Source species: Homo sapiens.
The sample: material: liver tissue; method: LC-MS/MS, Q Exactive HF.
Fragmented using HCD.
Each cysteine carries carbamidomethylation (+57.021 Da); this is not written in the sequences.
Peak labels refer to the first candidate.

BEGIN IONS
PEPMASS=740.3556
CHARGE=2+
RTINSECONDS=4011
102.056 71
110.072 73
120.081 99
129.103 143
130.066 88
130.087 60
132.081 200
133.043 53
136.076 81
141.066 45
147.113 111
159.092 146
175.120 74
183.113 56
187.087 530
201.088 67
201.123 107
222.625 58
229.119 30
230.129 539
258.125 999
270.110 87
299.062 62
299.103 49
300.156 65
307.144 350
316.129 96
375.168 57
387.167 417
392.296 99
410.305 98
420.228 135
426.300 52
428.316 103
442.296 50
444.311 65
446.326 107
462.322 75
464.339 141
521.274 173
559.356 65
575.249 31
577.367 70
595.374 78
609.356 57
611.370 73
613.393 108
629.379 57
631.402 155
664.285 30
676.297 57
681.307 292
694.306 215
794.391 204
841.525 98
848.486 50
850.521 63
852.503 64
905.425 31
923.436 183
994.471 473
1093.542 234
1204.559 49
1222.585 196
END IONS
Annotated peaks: 147.113 is y1 | 307.144 is y2 | 420.228 is y3 | 521.274 is y4 | 681.307 is y5 | 794.391 is y6 | 923.436 is y7 | 994.471 is y8 | 1093.542 is y9 | 1222.585 is y10 | 258.125 is b2 | 387.167 is b3 | 129.103 is y1-H2O | 130.087 is y1-NH3 | 664.285 is y5-NH3 | 905.425 is y7-H2O | 230.129 is a2 | 201.088 is int(AE) | 201.123 is int(EV-CO) | 229.119 is int(EV) | 300.156 is int(EVA) | 316.129 is int(WE) | 375.168 is int(ICT) | 102.056 is immonium E | 133.043 is immonium C(cam) | 159.092 is immonium W
Candidate sequences:
1. AWEVAEICTLCK, probability 99%
Modified residues: only the fixed ones
Elemental formula: C64H102N16O20S2
Calculated monoisotopic mass: 1478.6898 Da
Residues whose order the peaks leave open: A1-W2